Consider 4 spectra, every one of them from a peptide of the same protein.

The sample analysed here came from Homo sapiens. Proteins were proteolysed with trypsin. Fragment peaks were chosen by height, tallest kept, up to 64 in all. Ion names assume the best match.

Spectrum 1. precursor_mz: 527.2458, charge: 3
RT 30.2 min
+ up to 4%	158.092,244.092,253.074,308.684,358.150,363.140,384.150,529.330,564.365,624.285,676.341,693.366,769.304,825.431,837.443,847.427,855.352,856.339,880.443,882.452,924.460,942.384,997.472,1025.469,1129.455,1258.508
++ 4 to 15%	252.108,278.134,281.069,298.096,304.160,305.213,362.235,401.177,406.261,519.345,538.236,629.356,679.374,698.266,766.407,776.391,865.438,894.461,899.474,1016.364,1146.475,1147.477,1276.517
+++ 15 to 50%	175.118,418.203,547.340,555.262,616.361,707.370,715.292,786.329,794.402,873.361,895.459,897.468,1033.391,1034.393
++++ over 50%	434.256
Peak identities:
  175.118 y1 +R
  304.160 y2 +E
  418.203 y3 +N
  555.262 y4 +H
  278.134 y4++
  715.292 y5 +C(cam)
  358.150 y5++
  786.329 y6 +A
  873.361 y7 +S
  1033.391 y8 +C(cam)
  1146.475 y9 +L
  434.256 b1 +(tmtpro)-E
  547.340 b2 +L
  707.370 b3 +C(cam)
  794.402 b4 +S
  865.438 b5 +A
  1025.469 b6 +C(cam)
  158.092 y1-NH3
  401.177 y3-NH3
  538.236 y4-NH3
  698.266 y5-NH3
  769.304 y6-NH3
  855.352 y7-H2O
  856.339 y7-NH3
  1016.364 y8-NH3
  1129.455 y9-NH3
  529.330 b2-H2O
  776.391 b4-H2O
  847.427 b5-H2O
  406.261 a1
  519.345 a2
  679.374 a3
  766.407 a4
  837.443 a5
  997.472 a6
  244.092 internal NE
  252.108 internal HN
  298.096 internal C(cam)H
  305.213 whole tag
  1034.393 y8 13C
  1147.477 y9 13C
Proposed peptide: (tmtpro)-ELC(cam)SAC(cam)HNER - very strong

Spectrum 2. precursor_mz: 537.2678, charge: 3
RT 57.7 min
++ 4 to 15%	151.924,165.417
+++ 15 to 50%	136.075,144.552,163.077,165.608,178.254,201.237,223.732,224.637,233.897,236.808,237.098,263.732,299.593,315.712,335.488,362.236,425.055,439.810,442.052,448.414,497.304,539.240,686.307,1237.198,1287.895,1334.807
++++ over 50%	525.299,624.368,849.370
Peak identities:
  539.240 y4
  686.307 y5 +F
  849.370 y6 +Y
  362.236 b1 +(tmtpro)-G
  525.299 b2 +Y
  624.368 b3 +V
  497.304 a2
  136.075 immonium Y
Proposed peptide: (tmtpro)-GYVHYFFGC(cam)R - very strong

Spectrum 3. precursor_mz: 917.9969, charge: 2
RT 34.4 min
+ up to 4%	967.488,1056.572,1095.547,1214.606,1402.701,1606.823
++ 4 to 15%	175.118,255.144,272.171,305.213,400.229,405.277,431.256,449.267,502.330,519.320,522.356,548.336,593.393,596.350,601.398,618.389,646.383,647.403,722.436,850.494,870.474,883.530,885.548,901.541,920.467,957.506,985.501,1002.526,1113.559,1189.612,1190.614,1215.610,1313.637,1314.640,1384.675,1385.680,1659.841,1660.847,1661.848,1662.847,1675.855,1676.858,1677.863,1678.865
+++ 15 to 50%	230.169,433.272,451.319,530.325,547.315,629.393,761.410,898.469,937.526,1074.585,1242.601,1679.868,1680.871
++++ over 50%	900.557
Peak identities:
  451.319 y1 +K(tmtpro)
  522.356 y2 +A
  593.393 y3 +A
  722.436 y4 +E
  850.494 y5 +Q
  937.526 y6 +S
  1074.585 y7 +H
  1189.612 y8 +D
  433.272 b1 +(tmtpro)-Q
  547.315 b2 +N
  646.383 b3 +V
  761.410 b4 +D
  898.469 b5 +H
  985.501 b6 +S
  1113.559 b7 +Q
  1242.601 b8 +E
  1313.637 b9 +A
  1384.675 b10 +A
  1056.572 y7-H2O
  967.488 b6-H2O
  1095.547 b7-H2O
  405.277 a1
  519.320 a2
  618.389 a3
  870.474 a5
  957.506 a6
  1214.606 a8
  305.213 whole tag
  1190.614 y8 13C
  1215.610 a8 13C
  1314.640 b9 13C
  1385.680 b10 13C
Proposed peptide: (tmtpro)-QNVDHSQEAAK(tmtpro) - very strong

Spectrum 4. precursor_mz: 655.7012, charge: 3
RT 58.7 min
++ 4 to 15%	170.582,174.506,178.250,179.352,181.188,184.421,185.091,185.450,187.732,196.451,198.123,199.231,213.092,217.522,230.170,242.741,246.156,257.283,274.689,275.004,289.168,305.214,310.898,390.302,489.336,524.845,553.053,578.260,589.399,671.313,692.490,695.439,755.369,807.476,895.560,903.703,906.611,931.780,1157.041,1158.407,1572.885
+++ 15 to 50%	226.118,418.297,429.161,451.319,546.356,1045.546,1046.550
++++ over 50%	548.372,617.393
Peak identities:
  451.319 y1 +K(tmtpro)
  548.372 y2 +P
  274.689 y2++
  695.439 y3 +F
  418.297 b1 +(tmtpro)-L
  489.336 b2 +A
  546.356 b3 +G
  617.393 b4 +A
  1045.546 b8
  390.302 a1
  589.399 a4
  185.091 internal PS
  198.123 internal PQ-CO
  226.118 internal PQ
  429.161 internal PSED
  305.214 whole tag
  1046.550 b8 13C
Proposed peptide: (tmtpro)-LAGAPSEDPQFPK(tmtpro) - very strong

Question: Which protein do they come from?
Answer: Sulfhydryl oxidase 1 (QSOX1, O00391).

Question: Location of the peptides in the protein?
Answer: QNVDHSQEAAK (421-431), GYVHYFFGCR (441-450), LAGAPSEDPQFPK (488-500), ELCSACHNER (507-516).

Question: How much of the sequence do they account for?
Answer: In residues: 44 of 747, or 6%.